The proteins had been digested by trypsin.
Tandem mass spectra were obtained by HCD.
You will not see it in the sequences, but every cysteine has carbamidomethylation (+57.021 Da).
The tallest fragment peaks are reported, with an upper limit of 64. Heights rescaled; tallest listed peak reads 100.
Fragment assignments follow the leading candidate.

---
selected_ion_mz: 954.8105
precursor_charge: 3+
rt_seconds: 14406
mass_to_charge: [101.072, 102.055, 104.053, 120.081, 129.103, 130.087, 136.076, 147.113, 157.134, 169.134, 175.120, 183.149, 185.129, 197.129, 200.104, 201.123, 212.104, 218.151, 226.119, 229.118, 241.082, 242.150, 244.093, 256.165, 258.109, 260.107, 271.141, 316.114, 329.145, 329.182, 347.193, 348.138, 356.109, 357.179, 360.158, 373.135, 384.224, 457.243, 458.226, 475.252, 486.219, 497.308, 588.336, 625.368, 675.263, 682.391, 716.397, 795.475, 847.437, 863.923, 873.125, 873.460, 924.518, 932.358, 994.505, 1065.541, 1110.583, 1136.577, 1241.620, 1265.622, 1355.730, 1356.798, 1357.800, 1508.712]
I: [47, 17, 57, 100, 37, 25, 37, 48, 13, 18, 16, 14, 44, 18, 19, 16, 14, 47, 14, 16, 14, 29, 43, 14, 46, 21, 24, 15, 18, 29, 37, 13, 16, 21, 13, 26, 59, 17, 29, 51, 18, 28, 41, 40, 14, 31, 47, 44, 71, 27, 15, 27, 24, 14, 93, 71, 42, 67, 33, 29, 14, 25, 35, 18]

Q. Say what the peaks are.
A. 147.113 -> y1 +K, 218.151 -> y2 +A, 347.193 -> y3 +E, 475.252 -> y4 +Q, 588.336 -> y5 +I, 716.397 -> y6 +Q, 847.437 -> y7 +M, 994.505 -> y8 +F, 1065.541 -> y9 +A, 1136.577 -> y10 +A, 1265.622 -> y11 +E, 1508.712 -> y13 +DQ, 185.129 -> b2 +IA, 256.165 -> b3 +A, 384.224 -> b4 +Q, 497.308 -> b5 +L, 625.368 -> b6 +Q, 682.391 -> b7 +G, 795.475 -> b8 +I, 924.518 -> b9 +E, 1110.583 -> b11 +AD, 1241.620 -> b12 +M, 129.103 -> y1-H2O, 130.087 -> y1-NH3, 201.123 -> y2-NH3, 329.182 -> y3-H2O, 457.243 -> y4-H2O, 458.226 -> y4-NH3, 157.134 -> a2, 200.104 -> internal-AQ, 229.118 -> internal-LD, 242.150 -> internal-QL, 244.093 -> internal-DQ, 258.109 -> internal-QE, 260.107 -> internal-MQ, 271.141 -> internal-AAQ, 316.114 -> internal-EAD, 329.145 -> internal-QEA, 357.179 -> internal-LDQ, 360.158 -> internal-DML, 373.135 -> internal-DQE, 486.219 -> internal-LDQE, 101.072 -> immonium Q, 102.055 -> immonium E, 104.053 -> immonium M, 120.081 -> immonium F

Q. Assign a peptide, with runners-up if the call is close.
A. IAAQLQGIEADMLDQEAAFMQIQEAK
Estimated confidence: firm